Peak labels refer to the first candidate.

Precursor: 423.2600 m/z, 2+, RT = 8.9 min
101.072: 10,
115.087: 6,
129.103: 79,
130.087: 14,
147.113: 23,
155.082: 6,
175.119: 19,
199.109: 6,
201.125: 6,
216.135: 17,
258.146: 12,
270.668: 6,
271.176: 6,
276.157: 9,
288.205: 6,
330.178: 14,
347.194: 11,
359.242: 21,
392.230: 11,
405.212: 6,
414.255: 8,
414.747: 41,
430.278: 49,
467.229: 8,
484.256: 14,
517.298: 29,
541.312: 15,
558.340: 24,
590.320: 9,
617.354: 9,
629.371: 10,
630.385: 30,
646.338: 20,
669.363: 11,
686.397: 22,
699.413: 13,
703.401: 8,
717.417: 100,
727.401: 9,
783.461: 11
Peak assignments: 129.103 [y1-H2O] | 130.087 [y1-NH3] | 147.113 [y1] | 199.109 [b2-NH3] | 201.125 [int SI] | 216.135 [b2] | 258.146 [y2-H2O] | 276.157 [y2] | 347.194 [y3] | 414.255 [parent-H2O++] | 414.747 [parent-NH3++] | 517.298 [y5] | 630.385 [y6] | 699.413 [b7] | 717.417 [y7]
Top hit: KSIGLAEK (99%)
Modified residues: none
Formula: C37H68N10O12
Explained intensity: 55%
Source protein: H(2)/formate:CoB-CoM heterodisulfide,ferredoxin reductase subunit C2 (hdrC2, Q6LYD7)
Position in protein: 139-146
Stretches of unproven order: G4-L5
Likely co-fragmented peptide: SKNPGPGAQAAIR, 3+, precursor 422.90. Ions: 175.119 [y1] | 288.205 [y2] | 330.178 [b3] | 359.242 [y3] | 430.278 [y4] | 484.256 [b5] | 558.340 [y5] | 629.371 [y6] | 686.397 [y7]

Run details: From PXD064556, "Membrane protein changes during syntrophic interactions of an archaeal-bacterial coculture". Organisms in this study: Nitratidesulfovibrio vulgaris str. Hildenborough and Methanococcus maripaludis S2. Proteolysis: trypsin. Fragmentation was carried out by HCD, with Orbitrap Exploris 480 as the instrument.